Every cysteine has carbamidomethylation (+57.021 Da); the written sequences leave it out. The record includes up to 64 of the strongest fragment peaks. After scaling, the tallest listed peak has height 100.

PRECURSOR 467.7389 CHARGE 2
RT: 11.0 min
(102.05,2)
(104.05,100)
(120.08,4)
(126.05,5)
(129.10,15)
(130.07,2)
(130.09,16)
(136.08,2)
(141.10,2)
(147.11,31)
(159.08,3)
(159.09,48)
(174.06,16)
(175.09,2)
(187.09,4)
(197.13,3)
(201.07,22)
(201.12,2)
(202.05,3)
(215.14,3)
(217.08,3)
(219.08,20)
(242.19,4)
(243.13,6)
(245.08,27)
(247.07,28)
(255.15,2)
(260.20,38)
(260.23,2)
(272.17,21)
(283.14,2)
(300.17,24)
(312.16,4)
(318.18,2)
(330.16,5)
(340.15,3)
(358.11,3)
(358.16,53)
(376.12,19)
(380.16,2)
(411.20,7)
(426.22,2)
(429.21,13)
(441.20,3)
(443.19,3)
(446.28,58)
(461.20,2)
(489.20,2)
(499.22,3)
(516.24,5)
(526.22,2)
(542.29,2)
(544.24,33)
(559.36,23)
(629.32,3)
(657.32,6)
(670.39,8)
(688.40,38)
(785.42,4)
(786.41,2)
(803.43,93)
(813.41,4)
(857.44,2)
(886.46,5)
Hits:
1. MDEIWLK: confident
PTMs: none
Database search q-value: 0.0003
Observed mass: 933.463 Da
Residues whose order the peaks leave open: none
Ions assigned: [(102.05, "immonium E"), (104.05, "immonium M"), (129.10, "y1-H2O"), (130.09, "y1-NH3"), (147.11, "y1"), (159.09, "immonium W"), (215.14, "internal EI-CO"), (217.08, "internal DE-CO"), (219.08, "a2"), (242.19, "y2-H2O"), (243.13, "internal EI"), (245.08, "internal DE"), (247.07, "b2"), (260.20, "y2"), (272.17, "internal IW-CO"), (300.17, "internal IW"), (340.15, "internal DEI-H2O"), (358.11, "b3-H2O"), (358.16, "internal DEI"), (376.12, "b3"), (446.28, "y3"), (461.20, "a4"), (489.20, "b4"), (542.29, "internal EIWL"), (544.24, "internal DEIW"), (559.36, "y4"), (670.39, "y5-H2O"), (688.40, "y5"), (785.42, "y6-H2O"), (786.41, "y6-NH3"), (803.43, "y6")]

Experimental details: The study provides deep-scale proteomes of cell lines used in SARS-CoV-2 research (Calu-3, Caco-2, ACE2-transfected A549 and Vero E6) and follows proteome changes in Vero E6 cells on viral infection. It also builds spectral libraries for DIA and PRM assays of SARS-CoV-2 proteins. The proteins were cleaved with trypsin. The peptides were measured on Orbitrap Fusion Lumos.